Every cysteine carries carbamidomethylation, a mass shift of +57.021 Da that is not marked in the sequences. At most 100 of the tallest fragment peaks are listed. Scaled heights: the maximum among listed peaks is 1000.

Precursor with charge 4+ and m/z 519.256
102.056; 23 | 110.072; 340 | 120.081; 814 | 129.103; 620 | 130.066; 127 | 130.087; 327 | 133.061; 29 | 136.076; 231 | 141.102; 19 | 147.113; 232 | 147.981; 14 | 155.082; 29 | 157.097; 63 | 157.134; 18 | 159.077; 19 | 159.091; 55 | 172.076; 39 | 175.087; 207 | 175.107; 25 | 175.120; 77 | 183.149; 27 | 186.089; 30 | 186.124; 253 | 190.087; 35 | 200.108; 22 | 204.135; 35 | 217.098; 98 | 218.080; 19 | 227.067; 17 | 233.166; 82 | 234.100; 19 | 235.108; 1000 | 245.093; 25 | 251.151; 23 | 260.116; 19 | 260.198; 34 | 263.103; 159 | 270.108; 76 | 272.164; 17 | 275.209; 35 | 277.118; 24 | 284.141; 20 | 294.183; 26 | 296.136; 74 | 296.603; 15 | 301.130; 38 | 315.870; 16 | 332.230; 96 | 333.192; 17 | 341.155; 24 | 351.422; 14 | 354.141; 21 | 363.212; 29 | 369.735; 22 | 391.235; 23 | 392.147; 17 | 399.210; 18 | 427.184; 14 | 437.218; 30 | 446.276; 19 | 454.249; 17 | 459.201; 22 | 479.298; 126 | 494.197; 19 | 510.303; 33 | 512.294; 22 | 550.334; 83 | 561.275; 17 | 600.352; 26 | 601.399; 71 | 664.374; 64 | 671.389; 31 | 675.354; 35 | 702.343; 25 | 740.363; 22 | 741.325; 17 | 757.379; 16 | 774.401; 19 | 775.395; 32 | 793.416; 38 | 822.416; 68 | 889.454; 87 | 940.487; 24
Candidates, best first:
- DFLGTHYGKDFENAFGKK 0.99
Modified residues: none | Molecular formula: C96H136N24O28 | Calculated mass: 2072.9956 Da | Intensity explained: 70% | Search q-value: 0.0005 | Species: Neurospora crassa | Precursor neutral mass: 2072.995 Da | Residues the ladder does not order: D1-F2, L3-H6, Y7-D10
Ion assignments: Imm-E 102.056; Imm-H 110.072; Imm-F 120.081; y1-H2O 129.103; y1-NH3 130.087; Imm-Y 136.076; y1 147.113; int GT 159.077; int NA 186.089; int GK 186.124; a2 235.108; b2-H2O 245.093; b2 263.103; y2 275.209; int FE 277.118; int GTH 296.136; int HY 301.130; y3 332.230; int FGK 333.192; int DFE 392.147; int GTHY 459.201; y4 479.298; y5 550.334; y6 664.374; y12 2+ 702.343; y7 793.416; y8 940.487

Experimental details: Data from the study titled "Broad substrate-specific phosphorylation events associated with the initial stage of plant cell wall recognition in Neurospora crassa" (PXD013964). Origin (species): Neurospora crassa. Enzyme used for proteolysis: trypsin. The mass spectrometer was Q Exactive.